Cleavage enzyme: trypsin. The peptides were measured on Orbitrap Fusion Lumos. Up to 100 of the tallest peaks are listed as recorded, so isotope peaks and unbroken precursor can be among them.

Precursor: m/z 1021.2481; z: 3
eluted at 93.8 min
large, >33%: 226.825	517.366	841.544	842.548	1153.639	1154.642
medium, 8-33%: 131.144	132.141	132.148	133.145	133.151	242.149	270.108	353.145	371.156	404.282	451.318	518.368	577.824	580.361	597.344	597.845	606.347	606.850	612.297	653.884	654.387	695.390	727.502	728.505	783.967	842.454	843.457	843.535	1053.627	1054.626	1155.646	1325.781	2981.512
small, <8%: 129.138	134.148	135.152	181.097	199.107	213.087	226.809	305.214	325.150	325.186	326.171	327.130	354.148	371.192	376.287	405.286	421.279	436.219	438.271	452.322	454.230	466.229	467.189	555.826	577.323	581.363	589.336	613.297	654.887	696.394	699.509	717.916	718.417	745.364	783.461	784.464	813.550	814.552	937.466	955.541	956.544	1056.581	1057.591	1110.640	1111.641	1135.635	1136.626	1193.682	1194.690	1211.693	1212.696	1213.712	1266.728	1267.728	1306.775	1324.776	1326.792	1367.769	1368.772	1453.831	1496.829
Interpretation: [TMTpro]-VIPLNPDGTLQLETLPTLFDEK[TMTpro]
Probability correct: 0.99
PTMs: a TMTpro tag on the N-terminus and a TMTpro tag on K22
Molecular formula: C128[13C]14H231N27[15N]4O42
Precursor mass error: -0.6 ppm
Intensity explained: 77%
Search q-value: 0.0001
Measured neutral mass: 3060.722 Da
Order taken from the database: P3-L4, P6-D7, Q11-E13
Peak assignments:
- reporter ion, 129.138
- reporter ion, 131.144
- reporter ion, 132.141
- reporter ion, 132.148
- reporter ion, 133.145
- reporter ion, 133.151
- reporter ion, 134.148
- reporter ion, 135.152
- internal PT-H2O, 181.097
- internal PT, 199.107
- internal PD, 213.087
- internal LQ, 242.149
- internal PDG, 270.108
- whole tag, 305.214
- internal PLN, 325.186
- internal NPD, 327.130
- internal PDGT, 371.156
- internal QLE, 371.192
- a1, 376.287
- b1, 404.282
- b1 M+1, 405.286
- internal IPLN, 438.271
- y1, 451.318
- y1 M+1, 452.322
- b2, 517.366
- b2 M+1, 518.368
- y7(2+), 577.323
- y7(2+) M+1, 577.824
- y2, 580.361
- y2 M+1, 581.363
- internal PDGTLQ, 612.297
- internal PDGTLQ M+1, 613.297
- y3, 695.390
- y3 M+1, 696.394
- a4, 699.509
- b4, 727.502
- b4 M+1, 728.505
- a5, 813.550
- a5 M+1, 814.552
- b5, 841.544
- y4, 842.454
- b5 M+1, 842.548
- y4 M+1, 843.457
- y5, 955.541
- y5 M+1, 956.544
- b7, 1053.627
- b7 M+1, 1054.626
- y6, 1056.581
- y6 M+1, 1057.591
- b8, 1110.640
- b8 M+1, 1111.641
- y7-H2O, 1135.635
- y7, 1153.639
- y7 M+1, 1154.642
- y7 M+2, 1155.646
- b9-H2O, 1193.682
- b9-H2O M+1, 1194.690
- b9, 1211.693
- b9 M+1, 1212.696
- y8, 1266.728
- y8 M+1, 1267.728
- b10-H2O, 1306.775
- b10, 1324.776
- b10 M+1, 1325.781
- b10 M+2, 1326.792
- y9, 1367.769
- y9 M+1, 1368.772